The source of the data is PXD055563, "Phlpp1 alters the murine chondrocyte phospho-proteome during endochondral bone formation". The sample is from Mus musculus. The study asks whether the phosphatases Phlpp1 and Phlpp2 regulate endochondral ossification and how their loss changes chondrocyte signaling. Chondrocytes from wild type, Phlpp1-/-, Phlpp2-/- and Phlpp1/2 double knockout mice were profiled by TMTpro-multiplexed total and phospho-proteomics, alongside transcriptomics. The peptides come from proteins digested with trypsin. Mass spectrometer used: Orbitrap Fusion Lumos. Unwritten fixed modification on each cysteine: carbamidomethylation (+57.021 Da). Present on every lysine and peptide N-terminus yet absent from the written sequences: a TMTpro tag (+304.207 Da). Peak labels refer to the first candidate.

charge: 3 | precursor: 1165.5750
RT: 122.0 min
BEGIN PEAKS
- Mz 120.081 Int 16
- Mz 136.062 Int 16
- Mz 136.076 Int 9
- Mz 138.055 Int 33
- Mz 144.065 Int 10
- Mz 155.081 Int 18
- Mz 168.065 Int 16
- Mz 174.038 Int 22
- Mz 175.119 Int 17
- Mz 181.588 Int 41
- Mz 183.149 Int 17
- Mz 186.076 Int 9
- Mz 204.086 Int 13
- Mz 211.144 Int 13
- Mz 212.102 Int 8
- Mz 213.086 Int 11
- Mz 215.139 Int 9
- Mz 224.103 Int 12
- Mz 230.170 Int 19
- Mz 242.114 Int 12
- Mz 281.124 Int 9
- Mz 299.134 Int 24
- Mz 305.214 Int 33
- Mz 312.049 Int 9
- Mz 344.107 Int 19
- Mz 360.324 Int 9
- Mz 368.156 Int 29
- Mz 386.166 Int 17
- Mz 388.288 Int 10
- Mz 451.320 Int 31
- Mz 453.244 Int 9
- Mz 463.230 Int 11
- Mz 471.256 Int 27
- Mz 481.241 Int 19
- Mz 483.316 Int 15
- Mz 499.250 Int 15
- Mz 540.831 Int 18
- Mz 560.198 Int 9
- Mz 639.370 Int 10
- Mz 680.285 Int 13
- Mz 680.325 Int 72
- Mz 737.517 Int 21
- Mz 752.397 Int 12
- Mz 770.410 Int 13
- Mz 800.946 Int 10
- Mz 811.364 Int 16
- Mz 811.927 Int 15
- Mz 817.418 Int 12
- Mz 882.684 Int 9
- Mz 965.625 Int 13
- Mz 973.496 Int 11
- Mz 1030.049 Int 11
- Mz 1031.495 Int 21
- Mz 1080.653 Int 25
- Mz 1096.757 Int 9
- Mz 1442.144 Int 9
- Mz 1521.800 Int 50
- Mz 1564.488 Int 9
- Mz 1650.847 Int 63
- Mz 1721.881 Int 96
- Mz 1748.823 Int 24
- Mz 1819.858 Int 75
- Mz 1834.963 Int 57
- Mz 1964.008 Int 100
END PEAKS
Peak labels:
m/z 680.33: y7
m/z 811.36: y8
m/z 737.52: b1
m/z 965.63: b3
m/z 483.32: b3++
m/z 1080.65: b4
m/z 540.83: b4++
m/z 1748.82: b9
m/z 1819.86: b10
m/z 1031.50: b12++
m/z 639.37: b6-H3PO4++
m/z 1521.80: b8-H3PO4
m/z 1650.85: b9-H3PO4
m/z 1721.88: b10-H3PO4
m/z 1834.96: b11-H3PO4
m/z 1964.01: b12-H3PO4
m/z 155.08: int. GP
m/z 183.15: int. PL-CO
m/z 211.14: int. PL
m/z 224.10: int. PGS-H2O
m/z 242.11: int. PGS
m/z 299.13: int. PGSG
m/z 386.17: int. PGSGS
m/z 499.25: int. PGSGSI
m/z 136.08: Y immonium
m/z 305.21: tag ion
Match: KLDDQS(ph)EDEALELEGPLIMPGSGSIY, good
Error: -1.2 ppm
Matched intensity: 60%
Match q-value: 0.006
From protein: Fermitin family homolog 2 (Fermt2, Q8CIB5)
Protein positions: 154-179
Protein's organism: Mus musculus
Observed mass: 3493.703 Da
Specificity: one end was not made by the enzyme